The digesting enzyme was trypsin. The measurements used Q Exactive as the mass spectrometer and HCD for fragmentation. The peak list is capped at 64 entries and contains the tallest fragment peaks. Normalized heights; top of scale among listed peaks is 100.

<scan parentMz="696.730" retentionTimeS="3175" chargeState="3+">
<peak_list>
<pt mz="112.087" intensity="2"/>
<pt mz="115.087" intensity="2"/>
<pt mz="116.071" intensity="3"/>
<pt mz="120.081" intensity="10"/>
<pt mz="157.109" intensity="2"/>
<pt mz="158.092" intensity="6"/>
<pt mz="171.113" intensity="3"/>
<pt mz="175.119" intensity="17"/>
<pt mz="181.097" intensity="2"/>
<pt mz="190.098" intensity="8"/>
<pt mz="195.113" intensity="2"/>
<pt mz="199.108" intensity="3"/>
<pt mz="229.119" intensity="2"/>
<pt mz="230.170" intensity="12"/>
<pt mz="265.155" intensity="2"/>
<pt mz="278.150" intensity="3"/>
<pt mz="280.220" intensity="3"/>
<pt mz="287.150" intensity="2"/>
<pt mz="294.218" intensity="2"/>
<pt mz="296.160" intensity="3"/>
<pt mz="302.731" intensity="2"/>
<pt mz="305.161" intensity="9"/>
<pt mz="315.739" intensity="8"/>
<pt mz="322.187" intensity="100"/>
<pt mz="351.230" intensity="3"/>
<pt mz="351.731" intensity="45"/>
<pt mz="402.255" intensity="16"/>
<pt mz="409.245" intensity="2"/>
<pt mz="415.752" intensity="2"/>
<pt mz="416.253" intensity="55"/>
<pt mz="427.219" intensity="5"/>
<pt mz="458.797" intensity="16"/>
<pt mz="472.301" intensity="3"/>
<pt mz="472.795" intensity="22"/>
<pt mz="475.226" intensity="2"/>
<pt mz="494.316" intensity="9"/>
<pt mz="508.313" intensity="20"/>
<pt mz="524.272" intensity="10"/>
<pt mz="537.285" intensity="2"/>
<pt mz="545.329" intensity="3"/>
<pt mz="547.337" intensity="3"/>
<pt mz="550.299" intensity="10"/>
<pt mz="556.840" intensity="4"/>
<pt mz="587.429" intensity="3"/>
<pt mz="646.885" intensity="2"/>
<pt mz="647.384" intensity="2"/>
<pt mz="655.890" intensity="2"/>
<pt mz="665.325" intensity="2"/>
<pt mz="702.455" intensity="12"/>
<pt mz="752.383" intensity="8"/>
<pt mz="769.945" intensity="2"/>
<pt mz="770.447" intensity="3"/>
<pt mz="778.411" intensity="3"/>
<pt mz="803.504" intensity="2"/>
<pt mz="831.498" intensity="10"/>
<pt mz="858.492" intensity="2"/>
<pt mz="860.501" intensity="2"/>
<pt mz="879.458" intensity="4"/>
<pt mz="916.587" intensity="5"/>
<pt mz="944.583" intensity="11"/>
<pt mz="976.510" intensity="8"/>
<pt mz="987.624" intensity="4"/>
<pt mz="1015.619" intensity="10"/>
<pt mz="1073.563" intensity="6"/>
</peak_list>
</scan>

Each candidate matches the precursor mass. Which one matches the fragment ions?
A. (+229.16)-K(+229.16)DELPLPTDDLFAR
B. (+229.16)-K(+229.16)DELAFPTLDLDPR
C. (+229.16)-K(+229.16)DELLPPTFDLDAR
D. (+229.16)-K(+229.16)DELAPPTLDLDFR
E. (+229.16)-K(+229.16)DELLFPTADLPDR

D. Matching b and y ions: 10 for A, 13 for B, 10 for C, 22 for D and 9 for E.

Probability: 99%
Interpreted peaks: 112.087 is imm(R-NH3), 120.081 is imm(F), 157.109 is y(1)-H2O, 158.092 is y(1)-NH3, 171.113 is int(PT-CO), 175.119 is y(1), 181.097 is int(PT-H2O), 195.113 is int(PP), 199.108 is int(PT), 229.119 is int(LD), 230.170 is tag ion, 278.150 is int(PPT-H2O), 294.218 is b(1)²⁺, 296.160 is int(PPT), 305.161 is y(2)-NH3, 322.187 is y(2), 351.731 is b(2)²⁺, 409.245 is int(PPTL), 416.253 is b(3)²⁺, 427.219 is int(PTLD), 472.795 is b(4)²⁺, 508.313 is b(5)²⁺, 524.272 is int(PPTLD), 537.285 is y(9)²⁺, 550.299 is y(4), 556.840 is b(6)²⁺, 587.429 is b(1), 646.885 is b(8)-H2O²⁺, 647.384 is b(8)-H2O²⁺+i, 655.890 is b(8)²⁺, 665.325 is y(5), 702.455 is b(2), 769.945 is b(10)²⁺, 770.447 is b(10)²⁺+i, 778.411 is y(6), 803.504 is a(3), 831.498 is b(3), 879.458 is y(7), 916.587 is a(4), 944.583 is b(4), 976.510 is y(8), 987.624 is a(5), 1015.619 is b(5), 1073.563 is y(9)